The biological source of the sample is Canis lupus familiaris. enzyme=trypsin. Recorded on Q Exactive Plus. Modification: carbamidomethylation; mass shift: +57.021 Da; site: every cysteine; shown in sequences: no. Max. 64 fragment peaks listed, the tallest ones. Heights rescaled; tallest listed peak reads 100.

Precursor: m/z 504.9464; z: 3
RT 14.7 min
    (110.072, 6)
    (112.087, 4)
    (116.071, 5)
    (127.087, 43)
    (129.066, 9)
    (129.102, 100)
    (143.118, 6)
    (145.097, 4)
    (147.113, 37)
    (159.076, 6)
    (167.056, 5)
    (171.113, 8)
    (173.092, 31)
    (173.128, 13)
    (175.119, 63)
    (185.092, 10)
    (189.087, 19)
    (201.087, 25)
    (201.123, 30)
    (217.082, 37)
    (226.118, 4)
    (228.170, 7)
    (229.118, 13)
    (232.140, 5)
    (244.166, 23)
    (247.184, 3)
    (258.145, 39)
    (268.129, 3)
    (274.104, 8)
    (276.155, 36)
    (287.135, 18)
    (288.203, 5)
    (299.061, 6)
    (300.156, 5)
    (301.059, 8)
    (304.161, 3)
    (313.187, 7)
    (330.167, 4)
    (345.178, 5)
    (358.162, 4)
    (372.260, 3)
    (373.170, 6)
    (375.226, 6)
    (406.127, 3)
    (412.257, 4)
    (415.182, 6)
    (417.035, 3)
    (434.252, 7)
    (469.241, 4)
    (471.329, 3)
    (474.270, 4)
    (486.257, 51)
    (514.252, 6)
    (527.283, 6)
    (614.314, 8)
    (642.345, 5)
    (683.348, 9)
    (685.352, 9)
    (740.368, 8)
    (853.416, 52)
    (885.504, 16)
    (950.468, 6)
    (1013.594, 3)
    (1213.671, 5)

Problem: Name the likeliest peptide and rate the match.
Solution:
* AEVAEKPTTDVKPK 99%

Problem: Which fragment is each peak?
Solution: 129.102 y1-H2O, 147.113 y1, 173.092 a2, 201.087 b2, 244.166 y2, 885.504 y8, 434.252 y8-H2O++, 1213.671 y11, 300.156 b3, 471.329 y4, 1013.594 y9, 372.260 y3